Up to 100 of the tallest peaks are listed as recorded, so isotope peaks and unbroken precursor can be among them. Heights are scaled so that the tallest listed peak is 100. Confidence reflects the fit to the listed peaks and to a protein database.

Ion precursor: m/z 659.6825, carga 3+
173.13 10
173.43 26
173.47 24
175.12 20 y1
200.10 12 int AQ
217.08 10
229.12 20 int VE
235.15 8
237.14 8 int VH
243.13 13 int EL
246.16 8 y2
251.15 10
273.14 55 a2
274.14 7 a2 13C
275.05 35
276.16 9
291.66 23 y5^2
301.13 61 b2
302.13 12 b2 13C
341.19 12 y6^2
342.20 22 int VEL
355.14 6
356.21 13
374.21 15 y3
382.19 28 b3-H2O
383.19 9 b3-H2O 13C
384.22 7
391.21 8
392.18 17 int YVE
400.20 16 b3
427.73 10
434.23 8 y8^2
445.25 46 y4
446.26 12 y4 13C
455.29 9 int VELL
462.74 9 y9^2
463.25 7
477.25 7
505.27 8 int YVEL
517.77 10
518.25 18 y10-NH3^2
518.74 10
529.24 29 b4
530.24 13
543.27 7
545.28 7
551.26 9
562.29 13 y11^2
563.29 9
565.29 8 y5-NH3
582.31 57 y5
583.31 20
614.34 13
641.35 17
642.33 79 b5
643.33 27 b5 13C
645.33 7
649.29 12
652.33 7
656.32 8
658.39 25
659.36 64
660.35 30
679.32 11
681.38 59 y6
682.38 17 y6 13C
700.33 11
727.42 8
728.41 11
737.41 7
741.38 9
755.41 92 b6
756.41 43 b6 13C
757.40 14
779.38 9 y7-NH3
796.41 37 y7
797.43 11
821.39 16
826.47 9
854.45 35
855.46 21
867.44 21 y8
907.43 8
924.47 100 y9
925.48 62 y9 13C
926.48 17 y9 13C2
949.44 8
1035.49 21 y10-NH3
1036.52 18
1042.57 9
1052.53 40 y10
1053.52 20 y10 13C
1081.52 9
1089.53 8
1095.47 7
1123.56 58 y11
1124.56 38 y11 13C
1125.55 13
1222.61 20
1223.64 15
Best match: HYVELLVAQGADVHAQAR
Certainty: 0.99
PTMs: none
Calculated monoisotopic mass: 1976.0228 Da
Mass error: +1.4 ppm
Bond coverage: 16 of 17
Organism: Mus musculus
Measured neutral mass: 1976.026 Da
Order not shown by the fragments: H1-Y2

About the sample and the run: Sample from Mus musculus. The study tests whether a peripheral nerve crush injury triggers dystonia-like movement in mice carrying the DYT-TOR1A knock-in mutation, compared with wild-type mice. Cortex, striatum and cerebellum from injured and naive animals were profiled by proteomics as part of a multi-omic analysis. Experimental condition: material: cerebral cortex; treatment: naive (no nerve injury); fraction: 5. Digestion enzyme: trypsin. Spectra from Orbitrap Fusion, fragmentation method HCD.